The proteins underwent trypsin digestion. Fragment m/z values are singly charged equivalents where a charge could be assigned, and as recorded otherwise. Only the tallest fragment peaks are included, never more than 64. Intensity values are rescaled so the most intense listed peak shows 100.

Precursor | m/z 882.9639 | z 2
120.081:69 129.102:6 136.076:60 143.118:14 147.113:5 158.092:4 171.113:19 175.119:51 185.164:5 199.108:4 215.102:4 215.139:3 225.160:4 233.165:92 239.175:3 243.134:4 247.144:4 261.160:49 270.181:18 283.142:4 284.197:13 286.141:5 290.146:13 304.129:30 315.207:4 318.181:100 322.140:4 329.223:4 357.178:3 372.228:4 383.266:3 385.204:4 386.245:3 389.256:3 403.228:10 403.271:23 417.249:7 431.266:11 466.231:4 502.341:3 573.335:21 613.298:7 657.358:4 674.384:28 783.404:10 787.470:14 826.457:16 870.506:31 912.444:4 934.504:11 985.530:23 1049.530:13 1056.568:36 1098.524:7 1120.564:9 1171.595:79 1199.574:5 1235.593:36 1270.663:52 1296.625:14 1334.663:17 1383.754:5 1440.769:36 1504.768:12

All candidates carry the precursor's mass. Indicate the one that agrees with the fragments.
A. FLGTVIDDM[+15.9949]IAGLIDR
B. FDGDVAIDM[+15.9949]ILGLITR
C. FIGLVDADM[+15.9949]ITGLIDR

FIGLVDADM[+15.9949]ITGLIDR, candidate C. Matches (b and y ions) = 7 for A, 3 for B and 15 for C.

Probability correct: 99%
Matched peaks: 120.081: imm. F | 143.118: int(IG-CO) | 158.092: y1-NH3 | 171.113: int(IG) | 175.119: y1 | 215.102: int(VD) | 215.139: int(IT) | 233.165: a2 | 261.160: b2 | 270.181: int(GLV) | 284.197: int(IGL) | 286.141: int(VDA) | 290.146: y2 | 318.181: b3 | 383.266: int(IGLV) | 403.228: y3 | 403.271: a4 | 431.266: b4 | 573.335: y5 | 657.358: y6-NH3 | 674.384: y6 | 787.470: y7 | 870.506: y8-CH4SO | 934.504: y8 | 985.530: y9-CH4SO | 1049.530: y9 | 1056.568: y10-CH4SO | 1120.564: y10 | 1171.595: y11-CH4SO | 1235.593: y11 | 1270.663: y12-CH4SO | 1334.663: y12 | 1383.754: y13-CH4SO | 1440.769: y14-CH4SO | 1504.768: y14